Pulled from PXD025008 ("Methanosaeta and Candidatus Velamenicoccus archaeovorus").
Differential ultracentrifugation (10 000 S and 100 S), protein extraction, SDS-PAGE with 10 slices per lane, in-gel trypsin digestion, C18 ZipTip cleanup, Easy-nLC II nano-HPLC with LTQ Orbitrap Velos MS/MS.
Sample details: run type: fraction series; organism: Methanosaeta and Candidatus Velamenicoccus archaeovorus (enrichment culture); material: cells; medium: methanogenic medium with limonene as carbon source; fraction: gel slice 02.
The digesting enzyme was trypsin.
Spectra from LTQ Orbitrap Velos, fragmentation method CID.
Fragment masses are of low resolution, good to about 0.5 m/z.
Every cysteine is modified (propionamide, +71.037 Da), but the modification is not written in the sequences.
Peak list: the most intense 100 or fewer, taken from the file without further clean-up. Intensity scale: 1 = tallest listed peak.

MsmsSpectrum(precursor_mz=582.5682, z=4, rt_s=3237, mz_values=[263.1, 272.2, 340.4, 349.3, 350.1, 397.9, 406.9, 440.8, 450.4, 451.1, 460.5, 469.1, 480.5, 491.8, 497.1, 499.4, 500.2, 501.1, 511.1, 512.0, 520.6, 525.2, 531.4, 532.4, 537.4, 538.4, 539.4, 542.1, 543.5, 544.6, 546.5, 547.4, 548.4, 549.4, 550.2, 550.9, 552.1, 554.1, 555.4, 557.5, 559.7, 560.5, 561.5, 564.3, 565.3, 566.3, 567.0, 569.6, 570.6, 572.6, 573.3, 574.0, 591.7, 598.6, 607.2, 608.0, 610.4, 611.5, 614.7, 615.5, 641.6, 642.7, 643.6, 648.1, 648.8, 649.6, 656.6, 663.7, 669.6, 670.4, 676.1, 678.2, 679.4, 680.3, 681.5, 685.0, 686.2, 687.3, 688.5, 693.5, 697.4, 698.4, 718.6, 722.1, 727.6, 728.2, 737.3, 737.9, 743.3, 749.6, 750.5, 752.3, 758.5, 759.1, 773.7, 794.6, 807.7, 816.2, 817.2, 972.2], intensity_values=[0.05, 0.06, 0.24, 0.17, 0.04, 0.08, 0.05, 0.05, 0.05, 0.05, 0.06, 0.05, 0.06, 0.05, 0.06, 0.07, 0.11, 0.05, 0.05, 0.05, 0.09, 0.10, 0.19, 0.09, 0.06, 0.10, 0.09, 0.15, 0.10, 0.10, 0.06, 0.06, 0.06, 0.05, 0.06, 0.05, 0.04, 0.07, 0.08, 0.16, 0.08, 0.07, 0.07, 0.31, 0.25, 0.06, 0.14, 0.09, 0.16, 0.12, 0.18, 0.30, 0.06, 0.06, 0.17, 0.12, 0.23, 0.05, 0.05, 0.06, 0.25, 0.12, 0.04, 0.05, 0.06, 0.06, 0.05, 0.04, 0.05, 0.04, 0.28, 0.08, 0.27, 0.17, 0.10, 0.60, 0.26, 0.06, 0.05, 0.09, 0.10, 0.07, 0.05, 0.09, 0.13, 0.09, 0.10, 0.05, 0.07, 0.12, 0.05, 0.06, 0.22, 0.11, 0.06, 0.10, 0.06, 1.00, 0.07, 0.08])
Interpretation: KFISGPLRPADVSFDPTNIPR
Probability: 0.99
PTMs: none; Theoretical neutral mass: 2326.2434 Da; Share of listed intensity explained: 30%; Bond coverage: 7 of 20; Measured neutral mass: 2326.244 Da
What each peak is:
272.2 y2
349.3 y6++
499.4 y4
564.3 y10-H2O++
573.3 y10++
641.6 b12++
676.1 b13-H2O++
685.0 b13++ or y19+++
697.4 y6
743.3 b7
749.6 b14-H2O++
758.5 b14++
816.2 b15++